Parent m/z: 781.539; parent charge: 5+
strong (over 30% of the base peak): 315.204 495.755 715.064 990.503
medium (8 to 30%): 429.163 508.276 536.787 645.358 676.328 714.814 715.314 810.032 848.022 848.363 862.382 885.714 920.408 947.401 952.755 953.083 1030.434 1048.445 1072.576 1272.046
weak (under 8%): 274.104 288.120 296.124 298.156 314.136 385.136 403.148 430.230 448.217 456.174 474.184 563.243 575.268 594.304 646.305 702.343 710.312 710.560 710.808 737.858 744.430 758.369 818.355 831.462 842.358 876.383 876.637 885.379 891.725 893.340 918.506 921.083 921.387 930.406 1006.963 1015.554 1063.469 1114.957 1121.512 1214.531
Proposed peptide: DASEASKEETPSEN[Deamidated]GMNNGDHEVASEDGPSSVSKDPAK (confidence 0.40); alternatively DASEASKEETPSENGMNN[Deamidated]GDHEVASEDGPSSVSKDPAK (confidence 0.25); alternatively DASEASKEETPSENGMNNGDHEVASEDGPSSVSKDPAK with an M+1 precursor (confidence 0.10); alternatively DASEASKEETPSENGMN[Deamidated]NGDHEVASEDGPSSVSKDPAK (confidence 0.05); alternatively none of these (confidence 0.20)
Observed mass: 3902.659 Da
Fragment matches under the best match:
- b3, 274.104
- internal-ASE, 288.120
- internal-PSE-H2O, 296.124
- internal-PSE, 314.136
- y3, 315.204
- b4-H2O, 385.136
- b4, 403.148
- internal-PSEN[Deamidated], 429.163
- y4, 430.230
- b5-H2O, 456.174
- b5, 474.184
- y10++, 508.276
- y11++, 536.787
- y12++, 594.304
- y6, 645.358
- y14++, 702.343
- y15++, 737.858
- y7, 744.430
- y24+++, 810.032
- b8, 818.355
- y8, 831.462
- y25+++, 848.363
- y9, 918.506
- y27+++, 920.408
- b9, 947.401
- y28+++, 952.755
- y28+++ 13C, 953.083
- y10, 1015.554
- b10-H2O, 1030.434
- b10, 1048.445
- y11, 1072.576
- y24++, 1214.531
- y25++, 1272.046

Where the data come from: The sample was digested using trypsin. Which instrument? Q Exactive.